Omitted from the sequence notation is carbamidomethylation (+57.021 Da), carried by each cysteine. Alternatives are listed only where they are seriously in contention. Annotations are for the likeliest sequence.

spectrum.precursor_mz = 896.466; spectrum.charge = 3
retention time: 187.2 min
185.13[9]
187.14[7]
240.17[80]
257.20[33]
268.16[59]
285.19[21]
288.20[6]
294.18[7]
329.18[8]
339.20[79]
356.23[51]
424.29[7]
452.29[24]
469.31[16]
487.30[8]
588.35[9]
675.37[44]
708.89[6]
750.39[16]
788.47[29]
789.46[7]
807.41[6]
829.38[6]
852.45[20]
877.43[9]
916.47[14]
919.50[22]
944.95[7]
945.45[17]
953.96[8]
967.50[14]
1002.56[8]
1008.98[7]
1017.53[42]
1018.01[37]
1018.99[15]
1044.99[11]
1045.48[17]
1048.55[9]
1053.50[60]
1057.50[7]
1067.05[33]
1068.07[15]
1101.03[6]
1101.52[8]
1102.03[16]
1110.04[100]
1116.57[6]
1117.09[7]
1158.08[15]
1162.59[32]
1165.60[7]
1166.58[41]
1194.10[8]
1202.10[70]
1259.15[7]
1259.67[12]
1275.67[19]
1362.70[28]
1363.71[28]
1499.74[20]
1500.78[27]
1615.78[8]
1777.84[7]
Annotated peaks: y2 288.20, y4 487.30, y5 588.35, y6 675.37, y7 788.47, y8 919.50, y9 1048.55, y10 1162.59, y11 1275.67, y12 1362.70, y13 1499.74, y13^2+ 750.39, y15 1777.84, y18^2+ 1053.50, y19^2+ 1110.04, y20^2+ 1166.58, y21^2+ 1202.10, b2 285.19, b3 356.23, b4 469.31, b19^2+ 1101.03, y16-NH3^2+ 944.95, y17-H2O^2+ 1008.98, y18-NH3^2+ 1044.99, y19-NH3^2+ 1101.52, y20-NH3^2+ 1158.08, b2-NH3 268.16, b3-NH3 339.20, b4-NH3 452.29, a2 257.20, internal-LA 185.13, y18-NH3^2+ 13C 1045.48, y12 13C 1363.71
Peptide call: (carb)-KLAILAEQYDHSINEMLSTQALR (prob. 0.98)
PTMs: carbamylation on the N-terminus; Formula: C116H191N33O38S; Theoretical neutral mass: 2686.3749 Da; From protein: Serine/threonine-protein kinase TAO1 (TAOK1, Q7L7X3)

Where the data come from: The sample under study is from Homo sapiens. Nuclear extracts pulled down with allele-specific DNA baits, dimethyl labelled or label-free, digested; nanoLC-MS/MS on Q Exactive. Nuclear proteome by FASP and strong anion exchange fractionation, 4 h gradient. Sample details: strain: LoVo. The digest was prepared with trypsin. Fragmentation: HCD.